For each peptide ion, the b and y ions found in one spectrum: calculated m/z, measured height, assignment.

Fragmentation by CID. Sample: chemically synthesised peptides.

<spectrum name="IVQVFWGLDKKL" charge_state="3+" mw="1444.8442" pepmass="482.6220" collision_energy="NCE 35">
<mz>213.160 341.218 388.292 503.319 553.324 617.353 666.887</mz>
<intensity>7.0 2.0 2.0 2.0 8.0 100.0 10.0</intensity>
<ion>"b2" "b3" "y3" "y4" "y9++" "y10++" "y11++"</ion>
</spectrum>

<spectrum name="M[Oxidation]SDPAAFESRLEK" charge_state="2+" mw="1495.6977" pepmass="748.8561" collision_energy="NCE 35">
<mz>235.075 350.102 389.239 490.264 518.192 525.783 545.341 554.740 574.309 589.229 631.822 632.373 675.338 736.297 761.415 865.340 908.484 979.521 1050.558 1108.473 1147.611 1221.557 1262.638 1350.599</mz>
<intensity>4.0 9.0 1.0 2.0 2.0 2.0 2.0 1.0 100.0 5.0 4.0 13.0 3.0 4.0 8.0 3.0 15.0 11.0 3.0 1.0 36.0 2.0 1.0 5.0</intensity>
<ion>"b2" "b3" "y3" "y8++" "b5" "y9++" "y4" "b10++" "y10++" "b6" "y11++" "y5" "y12++" "b7" "y6" "b8" "y7" "y8" "y9" "b10" "y10" "b11" "y11" "b12"</ion>
</spectrum>

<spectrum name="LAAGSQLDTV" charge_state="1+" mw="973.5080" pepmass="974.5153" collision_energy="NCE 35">
<mz>313.187 400.219 447.245 528.278 575.304 641.362 662.336 719.357 756.389 790.394 857.436 861.431</mz>
<intensity>1.0 2.0 2.0 26.0 7.0 45.0 4.0 10.0 91.0 68.0 100.0 5.0</intensity>
<ion>"b4" "b5" "y4" "b6" "y5" "b7" "y6" "y7" "b8" "y8" "b9" "y9"</ion>
</spectrum>

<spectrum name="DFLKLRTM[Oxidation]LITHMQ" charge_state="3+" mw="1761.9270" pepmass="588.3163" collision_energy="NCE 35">
<mz>263.103 278.117 371.699 376.187 387.237 415.176 437.761 445.217 495.741 504.282 511.279 516.224 567.821 573.792 617.366 624.363 629.308 630.334 674.886 694.381 742.392 743.416 750.923 773.467 808.936 874.515 990.475 1348.766</mz>
<intensity>14.3 16.3 1.0 4.1 4.1 3.1 2.0 2.0 21.4 2.0 4.1 11.2 49.0 21.4 2.0 2.0 4.1 35.7 5.1 64.3 9.2 100.0 53.1 2.0 71.4 1.0 2.0 1.0</intensity>
<ion>"b2" "y2" "y6++" "b3" "b6++" "y3" "b7++" "y7++" "y8++" "b4" "b8++" "y4" "b9++" "y9++" "b5" "b10++" "y5" "y10++" "b11++" "y11++" "y6" "b12++" "y12++" "b6" "b13++" "b7" "y8" "b11"</ion>
</spectrum>

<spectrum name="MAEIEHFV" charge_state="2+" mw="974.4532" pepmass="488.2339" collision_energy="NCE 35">
<mz>203.085 265.155 266.132 332.127 356.160 387.195 402.214 422.714 429.694 445.212 531.256 574.254 644.340 711.313 773.383 844.420 858.381</mz>
<intensity>41.0 6.0 1.0 38.0 3.0 6.0 15.0 5.0 39.0 14.0 37.0 4.0 49.0 10.0 100.0 41.0 8.0</intensity>
<ion>"b2" "y2" "y4++" "b3" "b6++" "y6++" "y3" "y7++" "b7++" "b4" "y4" "b5" "y5" "b6" "y6" "y7" "b7"</ion>
</spectrum>

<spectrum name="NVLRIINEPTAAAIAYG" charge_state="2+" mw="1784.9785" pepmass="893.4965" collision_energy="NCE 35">
<mz>310.140 423.224 483.304 494.261 525.309 565.298 575.833 596.388 611.351 636.335 646.870 682.388 709.472 730.399 738.930 774.449 786.941 823.515 834.436 836.475 855.981 952.557 963.478 1077.521 1150.658 1190.605 1221.695 1292.732 1303.689 1363.769 1459.790 1476.853 1547.890</mz>
<intensity>2.0 3.0 4.0 3.0 4.0 2.0 1.0 10.0 4.0 2.0 19.0 38.0 22.0 14.0 62.0 100.0 3.0 13.0 27.0 3.0 70.0 34.0 5.0 6.0 4.0 2.0 10.0 9.0 1.0 11.0 1.0 6.0 2.0</intensity>
<ion>"y3" "y4" "b4" "y5" "b9++" "y6" "b10++" "b5" "b11++" "y7" "b12++" "b13++" "b6" "y14++" "b14++" "b15++" "y15++" "b7" "y9" "y16++" "b16++" "b8" "y10" "y11" "b10" "y12" "b11" "b12" "y13" "b13" "y14" "b14" "b15"</ion>
</spectrum>

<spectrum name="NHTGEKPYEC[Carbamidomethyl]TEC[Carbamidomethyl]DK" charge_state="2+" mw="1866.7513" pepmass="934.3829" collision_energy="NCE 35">
<mz>353.157 422.170 539.221 551.213 652.261 667.316 723.801 758.308 803.817 808.832 812.291 861.330 877.361 927.432 941.334 1056.474 1104.397 1201.450 1216.505 1317.553 1329.545 1446.595 1458.588 1515.609 1606.626 1616.657 1721.653</mz>
<intensity>3.4 8.0 11.5 2.3 5.7 18.4 1.1 1.1 3.4 23.0 16.1 39.1 12.6 4.6 3.4 12.6 4.6 100.0 3.4 2.3 21.8 8.0 2.3 27.6 2.3 19.5 1.1</intensity>
<ion>"b3" "y3" "b5" "y4" "y5" "b6" "b12++" "y12++" "b13++" "y13++" "y6" "b14++" "y14++" "b8" "y7" "b9" "y8" "y9" "b10" "b11" "y10" "b12" "y11" "y12" "b13" "y13" "b14"</ion>
</spectrum>

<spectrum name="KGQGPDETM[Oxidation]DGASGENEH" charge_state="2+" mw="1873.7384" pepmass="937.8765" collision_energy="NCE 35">
<mz>285.119 314.182 371.204 399.162 566.732 583.283 585.226 672.258 712.326 738.799 743.295 752.778 781.289 795.820 800.317 813.374 845.318 860.342 873.829 915.344 960.409 1062.379 1075.436 1132.458 1163.427 1203.495 1290.527 1292.470 1407.496 1476.591 1504.549 1561.571 1590.634 1719.676</mz>
<intensity>2.0 2.0 2.0 8.0 1.0 21.0 13.0 21.0 11.0 3.0 9.0 4.0 6.0 5.0 100.0 6.0 2.0 11.0 48.0 23.0 4.0 7.0 71.0 2.0 12.0 11.0 9.0 22.0 2.0 14.0 2.0 11.0 5.0 23.0</intensity>
<ion>"y2" "b3" "b4" "y3" "b11++" "b6" "y5" "y6" "b7" "b15++" "y7" "y14++" "y15++" "b16++" "y8" "b8" "y16++" "b17++" "y17++" "y9" "b9" "y10" "b10" "b11" "y11" "b12" "b13" "y12" "y13" "b15" "y14" "y15" "b16" "b17"</ion>
</spectrum>

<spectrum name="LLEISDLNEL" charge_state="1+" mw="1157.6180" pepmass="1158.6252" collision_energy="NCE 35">
<mz>356.218 375.187 469.302 556.334 603.298 671.361 690.330 784.445 803.415 898.488 932.457 1027.531 1045.541</mz>
<intensity>7.0 2.0 8.0 3.0 3.0 36.0 15.0 37.0 13.0 25.0 7.0 100.0 8.0</intensity>
<ion>"b3" "y3" "b4" "b5" "y5" "b6" "y6" "b7" "y7" "b8" "y8" "b9" "y9"</ion>
</spectrum>

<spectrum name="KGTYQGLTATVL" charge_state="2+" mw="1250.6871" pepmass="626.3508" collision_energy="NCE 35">
<mz>231.170 504.303 511.269 560.803 578.293 617.387 748.399 849.446 920.484 1021.531 1120.600</mz>
<intensity>2.6 2.6 6.4 25.6 1.3 100.0 3.8 2.6 3.8 9.0 1.3</intensity>
<ion>"y2" "y5" "b10++" "b11++" "b5" "y6" "b7" "b8" "b9" "b10" "b11"</ion>
</spectrum>

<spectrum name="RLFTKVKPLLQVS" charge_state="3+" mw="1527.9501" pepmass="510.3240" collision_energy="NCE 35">
<mz>205.118 373.240 437.287 442.284 446.261 485.813 518.309 542.355 598.898 646.404 656.398 662.927 712.461 745.472</mz>
<intensity>8.1 3.2 22.6 40.3 1.6 3.2 3.2 8.1 14.5 4.8 4.8 100.0 24.2 1.6</intensity>
<ion>"y2" "b6++" "b7++" "y8++" "y4" "b8++" "b4" "b9++" "b10++" "b5" "y6" "b11++" "b12++" "b6"</ion>
</spectrum>

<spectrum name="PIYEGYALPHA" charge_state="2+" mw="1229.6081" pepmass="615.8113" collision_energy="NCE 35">
<mz>211.144 227.114 324.167 364.690 374.207 429.211 437.251 503.250 508.288 510.743 560.271 567.285 571.287 671.351 723.335 728.373 794.372 857.415 907.456 1004.509 1020.479 1133.563</mz>
<intensity>17.7 11.4 35.4 1.3 12.7 3.8 17.7 75.9 21.5 5.1 16.5 8.9 60.7 46.8 13.9 57.0 25.3 29.1 30.4 17.7 100.0 3.8</intensity>
<ion>"b2" "y2" "y3" "y7++" "b3" "y8++" "y4" "b4" "y5" "y9++" "b5" "y10++" "b10++" "y6" "b6" "y7" "b7" "y8" "b8" "b9" "y9" "y10"</ion>
</spectrum>

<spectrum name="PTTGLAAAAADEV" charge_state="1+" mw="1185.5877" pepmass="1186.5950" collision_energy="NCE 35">
<mz>470.261 541.298 575.267 612.335 646.304 683.372 717.341 754.409 825.446 887.447 940.473 988.495 1069.516</mz>
<intensity>5.0 16.0 1.0 27.0 6.0 46.0 7.0 54.0 47.0 3.0 81.0 8.0 100.0</intensity>
<ion>"b5" "b6" "y6" "b7" "y7" "b8" "y8" "b9" "b10" "y10" "b11" "y11" "b12"</ion>
</spectrum>

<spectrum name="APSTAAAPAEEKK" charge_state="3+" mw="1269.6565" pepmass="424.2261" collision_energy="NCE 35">
<mz>169.097 275.208 351.195 357.177 386.714 404.250 457.751 499.251 508.275 533.293 551.791 562.783 570.288 600.317 604.330 701.383 772.420</mz>
<intensity>15.8 8.8 31.6 3.5 5.3 17.5 21.1 14.0 19.3 5.3 100.0 3.5 8.8 22.8 3.5 14.0 1.8</intensity>
<ion>"b2" "y2" "y6++" "b4" "y7++" "y3" "y9++" "b6" "y10++" "y4" "y11++" "b12++" "b7" "y12++" "y5" "y6" "y7"</ion>
</spectrum>